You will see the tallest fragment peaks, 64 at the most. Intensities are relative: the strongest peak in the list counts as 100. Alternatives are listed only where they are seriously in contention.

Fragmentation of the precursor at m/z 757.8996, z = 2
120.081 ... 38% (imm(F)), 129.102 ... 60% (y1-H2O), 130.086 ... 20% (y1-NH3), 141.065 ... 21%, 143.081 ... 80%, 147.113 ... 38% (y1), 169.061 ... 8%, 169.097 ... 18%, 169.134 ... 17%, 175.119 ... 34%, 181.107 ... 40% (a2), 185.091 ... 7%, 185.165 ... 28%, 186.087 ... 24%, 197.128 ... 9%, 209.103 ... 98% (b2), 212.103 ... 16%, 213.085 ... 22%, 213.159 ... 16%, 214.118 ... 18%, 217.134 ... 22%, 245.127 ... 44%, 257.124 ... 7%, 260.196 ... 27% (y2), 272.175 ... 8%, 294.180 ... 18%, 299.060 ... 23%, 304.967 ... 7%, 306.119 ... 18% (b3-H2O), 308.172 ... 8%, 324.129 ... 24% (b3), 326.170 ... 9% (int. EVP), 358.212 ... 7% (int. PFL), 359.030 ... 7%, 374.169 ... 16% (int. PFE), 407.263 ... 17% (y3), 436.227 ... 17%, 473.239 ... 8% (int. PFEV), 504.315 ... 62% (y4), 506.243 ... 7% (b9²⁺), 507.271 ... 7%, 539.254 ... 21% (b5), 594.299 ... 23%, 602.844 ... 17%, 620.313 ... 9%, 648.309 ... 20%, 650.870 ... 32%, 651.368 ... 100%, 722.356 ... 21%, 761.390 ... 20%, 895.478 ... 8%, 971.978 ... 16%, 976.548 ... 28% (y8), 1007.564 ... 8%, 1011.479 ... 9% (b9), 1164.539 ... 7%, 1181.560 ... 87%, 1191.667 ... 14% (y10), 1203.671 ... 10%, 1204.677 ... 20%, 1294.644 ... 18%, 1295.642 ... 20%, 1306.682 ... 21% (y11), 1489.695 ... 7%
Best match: HAN(deam)SKPFEVPFLK, 0.99
Formula: C72H107N17O19 | Share of listed intensity explained: 39% | Bond coverage: 7 of 12 | Protein match: ADP-sugar pyrophosphatase (Nudt5, Q9JKX6) | Protein positions: 205-217 | Observed mass: 1513.785 Da | Order taken from the database: H1-A2, S4-K5, P6-V9

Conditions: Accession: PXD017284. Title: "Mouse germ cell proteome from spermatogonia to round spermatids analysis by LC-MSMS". The sample was taken from Mus musculus. Sample conditions: material: male germ cells; fraction: fraction 4. The peptides result from digestion with trypsin. For these measurements the instrument was Q Exactive HF and fragmentation was done by HCD.